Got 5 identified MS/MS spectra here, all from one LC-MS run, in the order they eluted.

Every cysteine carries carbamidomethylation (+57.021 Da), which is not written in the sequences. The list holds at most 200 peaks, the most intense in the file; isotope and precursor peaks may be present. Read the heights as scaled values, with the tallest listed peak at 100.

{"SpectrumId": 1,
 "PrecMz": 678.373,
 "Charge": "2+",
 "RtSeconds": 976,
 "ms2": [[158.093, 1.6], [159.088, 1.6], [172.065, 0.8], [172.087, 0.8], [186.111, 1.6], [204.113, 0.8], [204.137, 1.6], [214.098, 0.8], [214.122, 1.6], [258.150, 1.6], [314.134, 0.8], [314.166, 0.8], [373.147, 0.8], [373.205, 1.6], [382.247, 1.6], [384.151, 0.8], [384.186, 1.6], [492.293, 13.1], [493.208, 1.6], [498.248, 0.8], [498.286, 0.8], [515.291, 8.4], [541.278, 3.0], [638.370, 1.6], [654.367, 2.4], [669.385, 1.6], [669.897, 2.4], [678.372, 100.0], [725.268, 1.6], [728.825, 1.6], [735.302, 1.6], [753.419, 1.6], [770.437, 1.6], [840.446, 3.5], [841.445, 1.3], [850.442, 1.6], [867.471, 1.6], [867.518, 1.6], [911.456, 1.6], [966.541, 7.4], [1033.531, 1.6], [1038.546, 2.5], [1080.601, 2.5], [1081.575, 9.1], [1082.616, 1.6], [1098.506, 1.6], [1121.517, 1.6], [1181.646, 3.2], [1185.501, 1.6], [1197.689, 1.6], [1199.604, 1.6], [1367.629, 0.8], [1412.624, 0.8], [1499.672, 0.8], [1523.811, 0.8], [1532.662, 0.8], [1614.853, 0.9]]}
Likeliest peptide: ASVDVNVRPAATR (95%)
Marked peaks: 158.093 (y1-17) | 214.122 (int. VN) | 258.150 (b3) | 492.293 (y9(2+)) | 515.291 (y5) | 654.367 (y6-17) | 669.385 (prec-18(2+)) | 966.541 (y9-17) | 1080.601 (b11) | 1081.575 (y10-17) | 1181.646 (b12) | 1197.689 (y11)

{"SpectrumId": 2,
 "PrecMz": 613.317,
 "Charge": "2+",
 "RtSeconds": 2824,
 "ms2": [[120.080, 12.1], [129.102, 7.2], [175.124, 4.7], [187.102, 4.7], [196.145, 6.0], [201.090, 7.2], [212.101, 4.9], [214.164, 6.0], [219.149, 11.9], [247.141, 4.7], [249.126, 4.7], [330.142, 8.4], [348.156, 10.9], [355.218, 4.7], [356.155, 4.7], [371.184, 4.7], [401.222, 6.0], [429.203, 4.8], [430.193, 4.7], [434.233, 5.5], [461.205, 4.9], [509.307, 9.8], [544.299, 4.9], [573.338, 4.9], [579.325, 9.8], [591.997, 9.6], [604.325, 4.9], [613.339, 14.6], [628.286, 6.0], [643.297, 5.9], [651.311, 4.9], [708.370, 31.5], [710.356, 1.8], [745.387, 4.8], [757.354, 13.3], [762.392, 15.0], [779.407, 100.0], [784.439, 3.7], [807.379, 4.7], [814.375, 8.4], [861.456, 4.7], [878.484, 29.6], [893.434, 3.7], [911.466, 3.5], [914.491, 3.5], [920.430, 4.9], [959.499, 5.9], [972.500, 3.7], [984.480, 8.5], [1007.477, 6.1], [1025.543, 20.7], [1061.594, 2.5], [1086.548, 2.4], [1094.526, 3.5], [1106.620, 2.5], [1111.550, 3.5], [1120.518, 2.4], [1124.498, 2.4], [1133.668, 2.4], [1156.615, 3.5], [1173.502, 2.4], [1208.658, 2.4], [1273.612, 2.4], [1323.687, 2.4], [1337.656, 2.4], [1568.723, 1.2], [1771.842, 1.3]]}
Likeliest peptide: EAFVAEQYLR (99%)
Marked peaks: 120.080 (imm F) | 201.090 (b2) | 330.142 (b3-18) | 348.156 (b3) | 579.325 (y4) | 708.370 (y5) | 757.354 (b7-18) | 779.407 (y6) | 861.456 (y7-17) | 878.484 (y7) | 1025.543 (y8)

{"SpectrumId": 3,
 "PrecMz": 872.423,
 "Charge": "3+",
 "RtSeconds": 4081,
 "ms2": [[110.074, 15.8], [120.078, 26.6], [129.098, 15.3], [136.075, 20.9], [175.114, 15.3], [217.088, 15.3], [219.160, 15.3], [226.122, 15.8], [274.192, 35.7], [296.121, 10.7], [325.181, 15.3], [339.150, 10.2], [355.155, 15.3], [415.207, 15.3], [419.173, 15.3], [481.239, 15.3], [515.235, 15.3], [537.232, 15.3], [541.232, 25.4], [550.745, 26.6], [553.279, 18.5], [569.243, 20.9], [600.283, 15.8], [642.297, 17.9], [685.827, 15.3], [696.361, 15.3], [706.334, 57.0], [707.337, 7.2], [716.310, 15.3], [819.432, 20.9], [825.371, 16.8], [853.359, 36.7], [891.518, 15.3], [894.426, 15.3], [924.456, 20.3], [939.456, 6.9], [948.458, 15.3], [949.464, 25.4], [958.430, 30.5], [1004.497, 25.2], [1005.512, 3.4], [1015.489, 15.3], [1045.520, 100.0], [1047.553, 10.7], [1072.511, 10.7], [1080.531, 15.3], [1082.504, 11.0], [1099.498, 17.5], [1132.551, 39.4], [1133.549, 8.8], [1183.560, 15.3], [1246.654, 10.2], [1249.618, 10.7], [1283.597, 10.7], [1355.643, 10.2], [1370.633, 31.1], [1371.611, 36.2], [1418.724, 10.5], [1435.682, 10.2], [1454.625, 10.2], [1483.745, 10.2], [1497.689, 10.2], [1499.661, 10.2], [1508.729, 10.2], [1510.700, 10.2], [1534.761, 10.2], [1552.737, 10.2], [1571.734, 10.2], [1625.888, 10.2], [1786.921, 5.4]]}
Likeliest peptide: DTTNHFHVFVGDLSPEITTDDVR (90%)
Marked peaks: 110.074 (imm H) | 120.078 (imm F) | 274.192 (y2) | 569.243 (b5) | 706.334 (y6) | 707.337 (y6+i) | 716.310 (b6) | 819.432 (y7) | 825.371 (a7) | 853.359 (b7) | 948.458 (y8) | 1015.489 (y18-17(2+)) | 1045.520 (y9) | 1099.498 (b9) | 1132.551 (y10) | 1133.549 (y10+i) | 1370.633 (b12) | 1552.737 (b14-18)

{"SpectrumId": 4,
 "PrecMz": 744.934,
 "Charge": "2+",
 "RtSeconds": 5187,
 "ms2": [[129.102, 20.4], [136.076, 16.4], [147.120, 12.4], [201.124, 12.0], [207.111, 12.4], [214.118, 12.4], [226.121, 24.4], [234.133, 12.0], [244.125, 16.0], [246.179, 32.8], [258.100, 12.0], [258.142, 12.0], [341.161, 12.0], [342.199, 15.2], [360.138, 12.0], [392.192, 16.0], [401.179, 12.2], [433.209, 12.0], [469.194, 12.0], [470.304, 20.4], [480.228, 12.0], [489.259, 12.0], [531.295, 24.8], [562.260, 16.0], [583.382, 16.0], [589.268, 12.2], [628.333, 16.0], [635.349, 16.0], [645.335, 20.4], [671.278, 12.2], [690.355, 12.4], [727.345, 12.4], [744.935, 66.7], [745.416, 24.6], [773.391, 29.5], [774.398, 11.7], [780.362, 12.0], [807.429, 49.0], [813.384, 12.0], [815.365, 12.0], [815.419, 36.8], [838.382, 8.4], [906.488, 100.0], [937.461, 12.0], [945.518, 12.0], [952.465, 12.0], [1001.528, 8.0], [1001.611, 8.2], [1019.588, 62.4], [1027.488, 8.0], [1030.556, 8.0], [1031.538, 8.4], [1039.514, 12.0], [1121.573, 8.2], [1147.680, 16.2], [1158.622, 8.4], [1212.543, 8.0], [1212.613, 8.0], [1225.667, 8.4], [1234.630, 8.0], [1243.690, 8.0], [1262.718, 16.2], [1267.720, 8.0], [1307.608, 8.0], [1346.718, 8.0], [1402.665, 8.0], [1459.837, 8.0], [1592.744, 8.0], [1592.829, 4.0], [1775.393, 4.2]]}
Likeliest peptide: LLDKLVGDFLEVK (99%)
Marked peaks: 129.102 (y1-18) | 246.179 (y2) | 342.199 (b3) | 433.209 (int. GDFL) | 470.304 (b4) | 583.382 (b5) | 744.935 (prec(2+)) | 807.429 (y7) | 906.488 (y8) | 1019.588 (y9) | 1147.680 (y10) | 1225.667 (b11-18) | 1243.690 (b11) | 1262.718 (y11)

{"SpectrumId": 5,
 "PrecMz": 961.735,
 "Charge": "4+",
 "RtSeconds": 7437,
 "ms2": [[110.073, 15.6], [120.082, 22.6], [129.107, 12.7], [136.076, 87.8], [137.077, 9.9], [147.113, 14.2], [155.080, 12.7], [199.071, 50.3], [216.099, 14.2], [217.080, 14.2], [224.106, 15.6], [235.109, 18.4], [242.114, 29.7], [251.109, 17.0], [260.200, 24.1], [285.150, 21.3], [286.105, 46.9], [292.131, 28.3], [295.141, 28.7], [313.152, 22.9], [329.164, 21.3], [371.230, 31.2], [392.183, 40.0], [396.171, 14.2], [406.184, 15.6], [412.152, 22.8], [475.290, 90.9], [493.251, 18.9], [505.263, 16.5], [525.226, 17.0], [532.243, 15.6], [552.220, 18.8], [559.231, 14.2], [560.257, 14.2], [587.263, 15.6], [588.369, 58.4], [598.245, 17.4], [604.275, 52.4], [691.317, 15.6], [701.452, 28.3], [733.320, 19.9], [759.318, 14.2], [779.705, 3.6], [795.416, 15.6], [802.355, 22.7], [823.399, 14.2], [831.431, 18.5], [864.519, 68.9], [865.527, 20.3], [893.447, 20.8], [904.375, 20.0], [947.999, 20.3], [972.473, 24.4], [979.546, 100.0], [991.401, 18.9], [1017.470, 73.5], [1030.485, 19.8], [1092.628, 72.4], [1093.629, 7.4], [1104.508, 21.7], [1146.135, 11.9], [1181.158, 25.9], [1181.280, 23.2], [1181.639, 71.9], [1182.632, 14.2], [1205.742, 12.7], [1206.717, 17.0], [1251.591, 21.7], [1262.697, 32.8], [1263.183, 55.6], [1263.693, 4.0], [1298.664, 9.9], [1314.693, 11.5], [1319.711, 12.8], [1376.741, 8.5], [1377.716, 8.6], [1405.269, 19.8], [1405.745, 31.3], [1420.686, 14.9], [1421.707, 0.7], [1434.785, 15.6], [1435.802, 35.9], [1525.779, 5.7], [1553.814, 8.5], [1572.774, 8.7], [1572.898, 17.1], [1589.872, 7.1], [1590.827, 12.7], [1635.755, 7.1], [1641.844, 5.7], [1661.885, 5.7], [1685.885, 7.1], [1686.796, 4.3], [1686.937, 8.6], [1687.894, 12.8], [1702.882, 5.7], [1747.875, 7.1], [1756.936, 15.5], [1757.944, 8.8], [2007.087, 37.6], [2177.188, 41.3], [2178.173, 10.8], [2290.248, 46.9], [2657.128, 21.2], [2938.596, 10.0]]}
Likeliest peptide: DTSPGSAYQEGGGLYALGLIHANHGGDIIDYLLSQLK (90%)
Marked peaks: 110.073 (imm H) | 136.076 (imm Y) | 147.113 (y1) | 155.080 (int. PG) | 199.071 (b2-18) | 216.099 (int. SQ) | 217.080 (b2) | 235.109 (int. AY) | 242.114 (int. SPG) | 260.200 (y2) | 286.105 (b3-18) | 292.131 (int. YQ) | 313.152 (int. PGSA) | 371.230 (y3-17) | 392.183 (int. IDY) | 475.290 (y4) | 505.263 (int. IIDY) | 588.369 (y5) | 598.245 (b7-18) | 604.275 (int. PGSAYQ) | 701.452 (y6) | 864.519 (y7) | 865.527 (y7+i) | 979.546 (y8) | 1092.628 (y9) | 1093.629 (y9+i) | 1181.158 (y22(2+)) | 1262.697 (y23(2+)) | 1434.785 (y13) | 1553.814 (y14-18) | 1641.844 (y31-17(2+)) | 1685.885 (y15) | 1756.936 (y16) | 1757.944 (y16+i) | 2007.087 (y18) | 2177.188 (y20) | 2178.173 (y20+i) | 2290.248 (y21)

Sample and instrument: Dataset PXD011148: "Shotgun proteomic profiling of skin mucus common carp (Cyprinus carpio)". In terms of species, the sample is from Cyprinus carpio. Recorded for this sample: material: skin mucus; treatment: Ichthyophthirius multifiliis exposure by cohabitation; time: 9 days post-exposure; group: exposed 9 days. Protease for the digest: trypsin. Data were collected on TripleTOF 5600.